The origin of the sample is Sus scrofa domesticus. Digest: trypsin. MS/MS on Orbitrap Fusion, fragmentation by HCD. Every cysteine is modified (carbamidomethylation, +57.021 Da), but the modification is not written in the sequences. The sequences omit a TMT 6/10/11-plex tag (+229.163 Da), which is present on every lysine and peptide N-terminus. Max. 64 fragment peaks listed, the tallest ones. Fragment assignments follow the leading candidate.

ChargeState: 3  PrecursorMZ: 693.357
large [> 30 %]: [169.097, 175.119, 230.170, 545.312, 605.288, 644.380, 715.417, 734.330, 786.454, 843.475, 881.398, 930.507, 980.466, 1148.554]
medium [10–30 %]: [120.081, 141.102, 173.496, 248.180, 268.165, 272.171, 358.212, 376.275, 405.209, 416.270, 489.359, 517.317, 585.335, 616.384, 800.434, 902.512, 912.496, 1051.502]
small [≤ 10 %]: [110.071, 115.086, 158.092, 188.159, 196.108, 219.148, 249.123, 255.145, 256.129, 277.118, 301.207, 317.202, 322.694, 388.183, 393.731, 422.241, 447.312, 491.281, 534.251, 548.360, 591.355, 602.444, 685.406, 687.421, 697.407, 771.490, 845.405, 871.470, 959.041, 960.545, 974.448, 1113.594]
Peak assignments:
| m/z | ion |
|---|---|
| 175.119 | y1 |
| 405.209 | y3 |
| 534.251 | y4 |
| 605.288 | y5 |
| 734.330 | y6 |
| 881.398 | y7 |
| 980.466 | y8 |
| 1051.502 | y9 |
| 1148.554 | y10 |
| 317.202 | b1 |
| 416.270 | b2 |
| 545.312 | b3 |
| 644.380 | b4 |
| 715.417 | b5 |
| 786.454 | b6 |
| 843.475 | b7 |
| 930.507 | b8 |
| 158.092 | y1-NH3 |
| 388.183 | y3-NH3 |
| 697.407 | b5-H2O |
| 912.496 | b8-H2O |
| 517.317 | a3 |
| 616.384 | a4 |
| 687.421 | a5 |
| 902.512 | a8 |
| 141.102 | int PA-CO |
| 169.097 | int PA |
| 249.123 | int FE-CO |
| 256.129 | int SPA |
| 268.165 | int PAV |
| 277.118 | int FE |
| 120.081 | Imm-F |
| 230.170 | tag ion |
Interpretation: SVEVAAGSPAVFEAETER
ID confidence: secure, 99%
Modified residues: only the fixed ones; Molecular formula: C87[13C]4H145N22[15N]O32; Bond coverage: 16 of 17; Observed mass: 2077.049 Da; Order not shown by the fragments: T16-E17